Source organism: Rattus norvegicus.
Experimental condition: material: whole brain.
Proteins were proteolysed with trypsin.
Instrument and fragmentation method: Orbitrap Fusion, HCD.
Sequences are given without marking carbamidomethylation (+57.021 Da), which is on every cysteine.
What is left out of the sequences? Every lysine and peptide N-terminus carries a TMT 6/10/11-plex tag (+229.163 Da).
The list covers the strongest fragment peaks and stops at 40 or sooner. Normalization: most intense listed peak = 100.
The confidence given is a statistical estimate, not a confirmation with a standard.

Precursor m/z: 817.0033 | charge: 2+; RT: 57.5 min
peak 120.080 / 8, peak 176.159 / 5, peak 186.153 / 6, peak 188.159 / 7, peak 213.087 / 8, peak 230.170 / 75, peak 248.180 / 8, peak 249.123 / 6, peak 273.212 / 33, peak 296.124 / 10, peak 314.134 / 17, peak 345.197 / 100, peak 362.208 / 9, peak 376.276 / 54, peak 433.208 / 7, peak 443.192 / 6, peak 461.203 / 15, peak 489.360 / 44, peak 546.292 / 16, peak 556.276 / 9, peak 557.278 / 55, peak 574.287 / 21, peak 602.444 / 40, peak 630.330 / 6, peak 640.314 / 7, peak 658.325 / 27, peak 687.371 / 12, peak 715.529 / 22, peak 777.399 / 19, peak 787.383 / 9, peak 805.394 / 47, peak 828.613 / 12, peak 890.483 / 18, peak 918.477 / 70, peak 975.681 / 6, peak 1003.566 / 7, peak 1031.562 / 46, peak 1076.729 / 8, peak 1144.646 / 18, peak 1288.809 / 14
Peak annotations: 345.197 (b1), 230.170 (cleaved tag), 918.477 (b6), 557.278 (b3), 376.276 (y1), 805.394 (b5), 1031.562 (b7), 489.360 (y2), 602.444 (y3), 658.325 (b4), 715.529 (y4), 574.287 (PDTFL internal), 777.399 (a5), 1144.646 (b8), 890.483 (a6), 314.134 (PDT internal), 461.203 (PDTF internal), 1288.809 (y9), 687.371 (PDTFLI internal), 828.613 (y5), 296.124 (PDT-18 internal), 362.208 (TFL internal), 787.383 (b5-18), 120.080 (imm(F)), 1076.729 (y7), 213.087 (PD internal), 1003.566 (a7), 640.314 (b4-18), 249.123 (TF internal), 630.330 (a4), 975.681 (y6)
Possible identities:
1) DPDTFLIIIK | near certain
PTMs: only the fixed ones
Formula: C72[13C]8H131N13[15N]2O20
Calculated mass: 1631.9904 Da
Precursor mass error: +1.0 ppm
Explained intensity: 89%
Backbone bonds with an ion: 8 of 9
From protein: 3-hydroxyisobutyryl-CoA hydrolase, mitochondrial (Hibch, Q5XIE6)
Precursor neutral mass: 1631.992 Da
Residues whose order the peaks leave open: P2-D3